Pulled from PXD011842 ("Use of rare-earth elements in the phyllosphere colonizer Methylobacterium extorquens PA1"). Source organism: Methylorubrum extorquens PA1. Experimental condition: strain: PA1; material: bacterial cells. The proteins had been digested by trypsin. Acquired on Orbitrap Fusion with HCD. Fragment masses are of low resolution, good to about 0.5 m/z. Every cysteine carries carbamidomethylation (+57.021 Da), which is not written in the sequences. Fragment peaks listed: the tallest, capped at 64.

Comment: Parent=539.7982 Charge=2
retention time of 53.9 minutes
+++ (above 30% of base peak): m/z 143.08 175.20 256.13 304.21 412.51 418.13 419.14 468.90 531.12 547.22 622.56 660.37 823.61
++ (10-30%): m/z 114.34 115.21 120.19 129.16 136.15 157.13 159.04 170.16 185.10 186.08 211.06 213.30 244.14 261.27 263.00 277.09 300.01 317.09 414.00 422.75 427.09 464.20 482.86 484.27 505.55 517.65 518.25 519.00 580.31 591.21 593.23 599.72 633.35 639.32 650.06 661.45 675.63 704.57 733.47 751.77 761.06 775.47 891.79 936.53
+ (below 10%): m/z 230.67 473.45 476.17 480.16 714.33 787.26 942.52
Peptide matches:
1) [+43.0058]-VLYLKDER: 85%
2) something unlisted: 15%
Calculated mass: 1077.5819 Da
Neutral mass: 1077.582 Da
Peak annotations: {"Y immonium": 136.15, "b1": 143.08, "y1-H2O": 157.13, "y1": 175.20, "b2": 256.13, "y2": 304.21, "y6++": 412.51, "y3 or b3": 419.14, "y7++": 468.90, "p-H2O++": 531.12, "y4": 547.22, "y5": 660.37, "y5 isotope": 661.45, "b6": 775.47, "y6": 823.61, "y7": 936.53}